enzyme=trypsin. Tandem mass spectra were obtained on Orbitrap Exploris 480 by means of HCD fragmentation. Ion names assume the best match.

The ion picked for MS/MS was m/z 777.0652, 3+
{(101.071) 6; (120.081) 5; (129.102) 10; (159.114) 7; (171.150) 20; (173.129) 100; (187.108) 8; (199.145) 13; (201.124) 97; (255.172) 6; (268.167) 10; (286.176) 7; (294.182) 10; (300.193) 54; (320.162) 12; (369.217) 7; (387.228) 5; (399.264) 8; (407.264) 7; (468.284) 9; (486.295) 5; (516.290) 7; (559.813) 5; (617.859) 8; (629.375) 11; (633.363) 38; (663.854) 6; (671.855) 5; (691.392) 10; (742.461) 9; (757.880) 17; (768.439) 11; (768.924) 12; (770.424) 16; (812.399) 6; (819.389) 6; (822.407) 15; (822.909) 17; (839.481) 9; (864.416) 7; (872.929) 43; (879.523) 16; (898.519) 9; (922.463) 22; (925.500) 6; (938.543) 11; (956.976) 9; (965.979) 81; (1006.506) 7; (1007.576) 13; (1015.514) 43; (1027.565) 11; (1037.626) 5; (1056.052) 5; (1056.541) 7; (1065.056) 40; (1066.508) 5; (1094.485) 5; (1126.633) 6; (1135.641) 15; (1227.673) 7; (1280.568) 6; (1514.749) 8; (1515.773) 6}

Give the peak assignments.
F immonium 120.081
y1-H2O 129.102
VS-CO internal 159.114
VV-CO internal 171.150
a2 173.129
VS internal 187.108
VV internal 199.145
b2 201.124
VVS-H2O internal 268.167
VVS internal 286.176
y2 294.182
b3 300.193
VSVT internal 387.228
b4 399.264
y3 407.264
b5-H2O 468.284
b5 486.295
y5 633.363
y11++ 671.855
y13++ 757.880
y6 770.424
y14++ 822.407
y14++ M+1 822.909
y15-NH3++ 864.416
y15++ 872.929
y7 898.519
y16++ 922.463
y17-H2O++ 956.976
y17++ 965.979
y18-H2O++ 1006.506
y18++ 1015.514
y8 1027.565
y19-H2O++ 1056.052
y19-NH3++ 1056.541
y19++ 1065.056
y9 1126.633
y10 1227.673
y13 1514.749

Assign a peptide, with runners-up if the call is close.
TVVVSVTEGDDTVEKHPEIFK
Reliability: probable

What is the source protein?
ATP/GTP-binding site motif A (P-loop):HypB/UreG, nucleotide-binding:Hydrogenase accessory protein HypB (MMP1520, Q6LX33, Methanococcus maripaludis), residues 139 to 159.

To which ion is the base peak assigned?
The ion observed at m/z 173.129 is a2. It represents the first 2 residues (TV), charge 1+, minus CO.